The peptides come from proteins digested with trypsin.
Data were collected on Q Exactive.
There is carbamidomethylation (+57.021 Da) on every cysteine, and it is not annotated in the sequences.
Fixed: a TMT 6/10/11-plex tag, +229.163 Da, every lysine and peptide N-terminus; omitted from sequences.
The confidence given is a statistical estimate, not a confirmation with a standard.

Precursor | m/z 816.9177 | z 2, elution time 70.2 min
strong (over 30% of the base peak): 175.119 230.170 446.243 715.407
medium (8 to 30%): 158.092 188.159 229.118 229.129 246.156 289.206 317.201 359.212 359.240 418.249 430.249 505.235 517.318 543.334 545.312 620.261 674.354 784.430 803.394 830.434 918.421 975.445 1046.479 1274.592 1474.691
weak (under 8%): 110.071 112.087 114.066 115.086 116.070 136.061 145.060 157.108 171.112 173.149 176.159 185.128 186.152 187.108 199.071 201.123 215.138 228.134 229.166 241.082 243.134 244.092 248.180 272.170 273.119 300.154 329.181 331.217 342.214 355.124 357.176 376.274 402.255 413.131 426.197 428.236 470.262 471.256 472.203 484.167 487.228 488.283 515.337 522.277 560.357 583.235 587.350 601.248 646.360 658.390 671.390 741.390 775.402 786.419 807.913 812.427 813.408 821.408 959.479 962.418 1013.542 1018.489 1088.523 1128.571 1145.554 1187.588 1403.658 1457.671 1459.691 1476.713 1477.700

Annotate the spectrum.
175.119	y1
246.156	y2
359.240	y3
488.283	y4
587.350	y5
658.390	y6
715.407	y7
830.434	y8
959.479	y9
1088.523	y10
1187.588	y11
317.201	b1
446.243	b2
545.312	b3
674.354	b4
803.394	b5
918.421	b6
975.445	b7
1046.479	b8
1145.554	b9
1274.592	b10
157.108	y1-H2O
158.092	y1-NH3
229.129	y2-NH3
342.214	y3-NH3
471.256	y4-NH3
812.427	y8-H2O
813.408	y8-NH3
428.236	b2-H2O
289.206	a1
418.249	a2
517.318	a3
646.360	a4
775.402	a5
1018.489	a8
807.913	parent-H2O 2+
171.112	int AV
185.128	int IA
201.123	int EV-CO
215.138	int EI-CO
228.134	int GAV
229.118	int EV
243.134	int EI
244.092	int N[Deamidated]GA
300.154	int AVE
357.176	int GAVE
112.087	imm(R-NH3)
230.170	tag ion

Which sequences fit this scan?
SEVEEN[Deamidated]GAVEIAR (confidence 99%)

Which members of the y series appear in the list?
y1, y2, y3, y4, y5, y6, y7, y8, y9, y10 and y11.